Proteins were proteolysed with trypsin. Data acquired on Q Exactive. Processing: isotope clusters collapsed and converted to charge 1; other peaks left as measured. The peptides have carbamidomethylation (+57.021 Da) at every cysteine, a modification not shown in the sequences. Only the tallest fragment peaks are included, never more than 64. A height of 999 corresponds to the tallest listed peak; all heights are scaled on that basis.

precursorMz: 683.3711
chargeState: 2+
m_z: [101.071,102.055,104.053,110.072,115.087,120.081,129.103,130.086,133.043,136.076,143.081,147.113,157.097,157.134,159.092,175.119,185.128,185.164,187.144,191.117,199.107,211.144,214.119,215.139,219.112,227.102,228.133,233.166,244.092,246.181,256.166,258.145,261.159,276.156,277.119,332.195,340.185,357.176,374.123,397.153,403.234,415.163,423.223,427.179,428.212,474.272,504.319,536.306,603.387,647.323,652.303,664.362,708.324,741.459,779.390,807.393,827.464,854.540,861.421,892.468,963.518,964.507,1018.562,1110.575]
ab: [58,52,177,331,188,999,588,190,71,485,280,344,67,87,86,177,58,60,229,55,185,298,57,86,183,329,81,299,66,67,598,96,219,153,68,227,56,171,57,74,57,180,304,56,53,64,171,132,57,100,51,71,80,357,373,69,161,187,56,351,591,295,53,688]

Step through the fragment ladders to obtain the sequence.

Neutral precursor mass: 1364.728 Da, from m/z 683.3711 at charge 2+.

y series | from C-terminus | start H2O + H+ (19.018):
y1 147.113: +128.095 = K
y2 276.156: +129.043 = E
y3 423.223: +147.067 = F
y4 536.306: +113.083 = L/I
y5 664.362: +128.056 = Q
y6 779.390: +115.028 = D
y7 892.468: +113.078 = L/I
y8 963.518: +71.050 = A
y9 1110.575: +147.057 = F
End of the y ladder to MH+: 255.16 = a gap that may be R + V (this step gives no order)

b ions in order from the N-terminus, measured from a proton (1.007):
b2 143.081: +142.074 = a gap consistent with A + A
b3 256.166: +113.085 = L/I
b4 403.234: +147.068 = F
b5 474.272: +71.038 = A

That gives (142.074 Da)LFALDQLFEK; these steps do not settle the rest. L = Leu or Ile.

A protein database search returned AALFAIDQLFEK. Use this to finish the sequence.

The gap of 142.074 is AA, calculated 142.074.
Whole peptide: calculated 1364.734 Da, measured 1364.728.

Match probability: 0.99
Peaks accounted for: imm(Q) = 101.071; imm(E) = 102.055; a2 = 115.087; imm(F) = 120.081; y1-H2O = 129.103; y1-NH3 = 130.086; b2 = 143.081; y1 = 147.113; internal AL-CO = 157.134; internal AL = 185.128; internal FA-CO = 191.117; internal FA = 219.112; internal LF-CO = 233.166; internal DQ = 244.092; b3 = 256.166; y2-H2O = 258.145; internal LF = 261.159; y2 = 276.156; internal FE = 277.119; internal ALF = 332.195; internal IDQ = 357.176; b4 = 403.234; y3 = 423.223; internal AIDQ = 428.212; b5 = 474.272; y4 = 536.306; y5 = 664.362; y6 = 779.390; y7 = 892.468; y8 = 963.518; y9 = 1110.575